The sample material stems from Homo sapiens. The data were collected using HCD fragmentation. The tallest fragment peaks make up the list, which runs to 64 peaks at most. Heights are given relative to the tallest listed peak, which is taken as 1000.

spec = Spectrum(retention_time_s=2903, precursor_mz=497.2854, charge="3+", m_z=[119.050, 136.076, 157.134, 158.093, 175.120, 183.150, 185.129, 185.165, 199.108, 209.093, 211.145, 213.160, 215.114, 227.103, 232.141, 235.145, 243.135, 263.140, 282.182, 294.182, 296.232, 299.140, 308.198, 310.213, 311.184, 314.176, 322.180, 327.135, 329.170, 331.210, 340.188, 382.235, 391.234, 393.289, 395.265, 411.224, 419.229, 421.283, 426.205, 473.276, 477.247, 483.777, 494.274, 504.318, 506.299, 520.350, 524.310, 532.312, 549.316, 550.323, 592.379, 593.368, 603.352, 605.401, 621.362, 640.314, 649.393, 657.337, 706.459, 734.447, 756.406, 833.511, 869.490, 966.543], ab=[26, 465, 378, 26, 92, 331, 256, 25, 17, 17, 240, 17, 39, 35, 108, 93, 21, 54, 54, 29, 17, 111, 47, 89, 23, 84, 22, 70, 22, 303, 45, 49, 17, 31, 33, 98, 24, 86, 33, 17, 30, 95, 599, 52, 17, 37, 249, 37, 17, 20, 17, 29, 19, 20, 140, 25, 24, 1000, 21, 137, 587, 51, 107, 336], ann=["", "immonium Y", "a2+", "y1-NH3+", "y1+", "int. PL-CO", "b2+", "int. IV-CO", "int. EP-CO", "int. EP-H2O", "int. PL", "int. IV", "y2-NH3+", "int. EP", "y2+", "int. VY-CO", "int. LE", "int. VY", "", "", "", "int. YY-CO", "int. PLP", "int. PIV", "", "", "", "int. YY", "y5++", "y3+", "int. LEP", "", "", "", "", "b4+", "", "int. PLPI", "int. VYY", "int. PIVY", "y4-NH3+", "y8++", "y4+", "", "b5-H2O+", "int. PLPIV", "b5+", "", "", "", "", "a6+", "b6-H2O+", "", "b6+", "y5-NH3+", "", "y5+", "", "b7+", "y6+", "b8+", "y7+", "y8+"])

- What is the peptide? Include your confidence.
  ALEPLPIVYYVGR (high, 99%)

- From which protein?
  Transforming growth factor beta-1 proprotein (TGFB1, P01137), residues 360 to 372.

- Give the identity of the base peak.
  m/z 657.337 = y5+; the last 5 residues (YYVGR), charge 1+.